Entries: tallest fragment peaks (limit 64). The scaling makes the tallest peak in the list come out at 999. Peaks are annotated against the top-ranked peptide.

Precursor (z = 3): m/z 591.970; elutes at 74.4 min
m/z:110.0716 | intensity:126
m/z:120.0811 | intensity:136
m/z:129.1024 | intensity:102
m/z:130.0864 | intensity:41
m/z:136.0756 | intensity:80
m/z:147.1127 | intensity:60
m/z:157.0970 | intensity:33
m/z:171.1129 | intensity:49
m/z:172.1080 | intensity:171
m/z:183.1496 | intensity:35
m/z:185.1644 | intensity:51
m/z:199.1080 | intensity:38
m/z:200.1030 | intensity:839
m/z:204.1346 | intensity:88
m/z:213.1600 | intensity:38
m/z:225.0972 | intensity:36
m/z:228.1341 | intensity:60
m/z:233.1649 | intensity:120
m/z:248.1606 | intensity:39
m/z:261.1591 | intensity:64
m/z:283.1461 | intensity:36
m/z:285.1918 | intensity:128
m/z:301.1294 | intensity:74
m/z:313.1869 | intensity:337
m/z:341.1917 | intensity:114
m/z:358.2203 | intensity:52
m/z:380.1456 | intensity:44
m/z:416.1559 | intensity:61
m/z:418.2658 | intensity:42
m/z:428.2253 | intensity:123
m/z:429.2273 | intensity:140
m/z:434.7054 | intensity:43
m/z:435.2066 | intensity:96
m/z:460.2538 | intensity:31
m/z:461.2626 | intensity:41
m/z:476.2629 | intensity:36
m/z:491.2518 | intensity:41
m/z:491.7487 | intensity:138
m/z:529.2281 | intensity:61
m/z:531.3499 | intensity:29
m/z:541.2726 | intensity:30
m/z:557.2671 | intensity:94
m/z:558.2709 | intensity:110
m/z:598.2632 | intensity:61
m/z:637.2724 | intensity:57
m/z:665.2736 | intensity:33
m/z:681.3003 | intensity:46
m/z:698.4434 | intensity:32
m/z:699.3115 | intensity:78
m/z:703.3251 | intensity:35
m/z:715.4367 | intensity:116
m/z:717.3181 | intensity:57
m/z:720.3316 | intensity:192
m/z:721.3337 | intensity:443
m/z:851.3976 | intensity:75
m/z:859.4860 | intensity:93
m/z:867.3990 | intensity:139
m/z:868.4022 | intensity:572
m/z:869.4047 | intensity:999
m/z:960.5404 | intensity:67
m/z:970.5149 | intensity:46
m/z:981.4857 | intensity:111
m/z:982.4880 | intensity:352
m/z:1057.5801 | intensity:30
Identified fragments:
| m/z | ion |
|---|---|
| 147.1127 | y1 +K |
| 248.1606 | y2 +T |
| 418.2658 | y4 +GI |
| 531.3499 | y5 +I |
| 715.4367 | y7 +PS |
| 358.2203 | y7++ |
| 859.4860 | y9 +GS |
| 960.5404 | y10 +T |
| 1057.5801 | y11 +P |
| 301.1294 | b2 +HY |
| 416.1559 | b3 +D |
| 717.3181 | b6 +IST |
| 129.1024 | y1-H2O |
| 130.0864 | y1-NH3 |
| 598.2632 | b5-H2O |
| 699.3115 | b6-H2O |
| 110.0716 | Imm-H |
| 136.0756 | Imm-Y |
Best match: HYDISTPTGSPSIGITK 90%
Theoretical neutral mass: 1772.8945 Da | Bond coverage: 10 of 16 | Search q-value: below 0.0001 | Order not fixed by the main ion series: H1-Y2, I4-T6, G9-S10, P11-S12, G14-I15

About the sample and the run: Digestion enzyme: trypsin. Fragmentation type: HCD.